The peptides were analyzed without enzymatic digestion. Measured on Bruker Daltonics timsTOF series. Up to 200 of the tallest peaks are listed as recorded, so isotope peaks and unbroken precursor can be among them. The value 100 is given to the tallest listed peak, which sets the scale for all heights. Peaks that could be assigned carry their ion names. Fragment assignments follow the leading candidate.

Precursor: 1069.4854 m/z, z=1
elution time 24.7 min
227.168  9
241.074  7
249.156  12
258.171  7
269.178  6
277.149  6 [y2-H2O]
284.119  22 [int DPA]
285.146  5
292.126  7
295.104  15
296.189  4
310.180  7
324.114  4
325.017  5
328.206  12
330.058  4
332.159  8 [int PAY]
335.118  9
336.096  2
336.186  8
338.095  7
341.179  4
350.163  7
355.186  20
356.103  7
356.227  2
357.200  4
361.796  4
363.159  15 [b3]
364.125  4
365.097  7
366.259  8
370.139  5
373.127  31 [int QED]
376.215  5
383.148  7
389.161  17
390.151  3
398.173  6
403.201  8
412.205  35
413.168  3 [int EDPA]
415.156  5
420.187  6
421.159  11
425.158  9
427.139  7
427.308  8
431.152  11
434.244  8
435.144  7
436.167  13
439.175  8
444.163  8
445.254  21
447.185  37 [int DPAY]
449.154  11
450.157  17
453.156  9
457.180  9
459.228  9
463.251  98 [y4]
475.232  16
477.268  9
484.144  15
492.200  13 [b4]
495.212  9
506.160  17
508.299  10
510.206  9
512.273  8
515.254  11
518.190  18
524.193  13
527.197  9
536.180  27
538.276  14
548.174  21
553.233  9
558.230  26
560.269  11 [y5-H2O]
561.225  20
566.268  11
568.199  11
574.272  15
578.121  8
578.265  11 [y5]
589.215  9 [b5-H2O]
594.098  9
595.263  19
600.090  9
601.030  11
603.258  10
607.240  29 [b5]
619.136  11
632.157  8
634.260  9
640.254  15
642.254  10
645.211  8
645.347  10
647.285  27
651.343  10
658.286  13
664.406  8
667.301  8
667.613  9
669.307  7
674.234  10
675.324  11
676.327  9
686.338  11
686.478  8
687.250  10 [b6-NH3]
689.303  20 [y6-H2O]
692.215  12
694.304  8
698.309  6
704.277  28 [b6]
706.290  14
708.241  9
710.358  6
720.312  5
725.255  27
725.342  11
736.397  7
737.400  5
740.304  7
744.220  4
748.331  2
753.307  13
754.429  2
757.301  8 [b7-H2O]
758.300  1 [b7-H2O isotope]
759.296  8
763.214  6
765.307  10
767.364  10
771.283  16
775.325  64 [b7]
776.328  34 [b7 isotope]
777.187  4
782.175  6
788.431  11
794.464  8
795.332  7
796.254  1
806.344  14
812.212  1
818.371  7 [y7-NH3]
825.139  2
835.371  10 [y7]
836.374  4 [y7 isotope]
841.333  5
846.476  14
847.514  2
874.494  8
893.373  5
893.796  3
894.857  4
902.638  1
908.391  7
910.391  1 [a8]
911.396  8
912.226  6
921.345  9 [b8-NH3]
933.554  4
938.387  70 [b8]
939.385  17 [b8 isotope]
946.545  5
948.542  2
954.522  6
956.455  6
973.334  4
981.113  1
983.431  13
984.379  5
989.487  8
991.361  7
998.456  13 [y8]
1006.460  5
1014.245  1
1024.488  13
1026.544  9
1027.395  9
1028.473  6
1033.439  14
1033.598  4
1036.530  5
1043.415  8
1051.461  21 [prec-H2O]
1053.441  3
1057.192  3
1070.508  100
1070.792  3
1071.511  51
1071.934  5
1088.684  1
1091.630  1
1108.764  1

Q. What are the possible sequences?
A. AYQEDPAYL, probability 0.99

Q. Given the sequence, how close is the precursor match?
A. The calculated m/z equals 1069.4837; accordingly, the error equals +1.6 ppm.

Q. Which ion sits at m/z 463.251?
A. The ion at m/z 463.251 is y4, corresponding to the last 4 residues (PAYL), charge 1+.

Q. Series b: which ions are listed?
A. b3, b4, b5, b6, b7 and b8.